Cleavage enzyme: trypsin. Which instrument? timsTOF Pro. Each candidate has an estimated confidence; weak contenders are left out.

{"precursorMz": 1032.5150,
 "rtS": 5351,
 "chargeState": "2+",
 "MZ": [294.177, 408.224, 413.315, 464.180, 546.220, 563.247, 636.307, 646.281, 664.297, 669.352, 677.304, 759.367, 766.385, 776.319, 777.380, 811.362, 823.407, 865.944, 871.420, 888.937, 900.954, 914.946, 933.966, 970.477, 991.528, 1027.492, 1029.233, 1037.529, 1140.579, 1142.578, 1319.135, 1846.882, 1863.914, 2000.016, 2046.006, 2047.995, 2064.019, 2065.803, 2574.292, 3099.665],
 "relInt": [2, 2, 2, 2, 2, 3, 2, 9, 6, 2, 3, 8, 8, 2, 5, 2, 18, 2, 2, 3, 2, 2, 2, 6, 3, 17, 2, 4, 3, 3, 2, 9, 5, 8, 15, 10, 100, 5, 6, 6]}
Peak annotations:
* 294.18 = y2 +FK
* 408.22 = y3 +N
* 766.39 = y6 +PNF
* 823.41 = y7 +G
* 970.48 = y8 +F
* 1027.49 = y9 +G
* 1140.58 = y10 +L
* 888.94 = y15²⁺
* 1863.91 = y16 +S
* 563.25 = b5
* 664.30 = b6 +T
* 777.38 = b7 +I
* 1037.53 = b9 +FL
* 1846.88 = y16-NH3
* 546.22 = b5-NH3
* 646.28 = b6-H2O
* 759.37 = b7-H2O
* 2064.02 = p
* 464.18 = int SM[Oxidation]QT
Best match: ISSM[Oxidation]QTIFLGFGPNFNFK [almost certain]
Mods: oxidation on M4 | Elemental formula: C97H142N22O26S | Calculated mass: 2063.0186 Da | Error: -1.5 ppm | Explained intensity: 73% | Observed mass: 2063.015 Da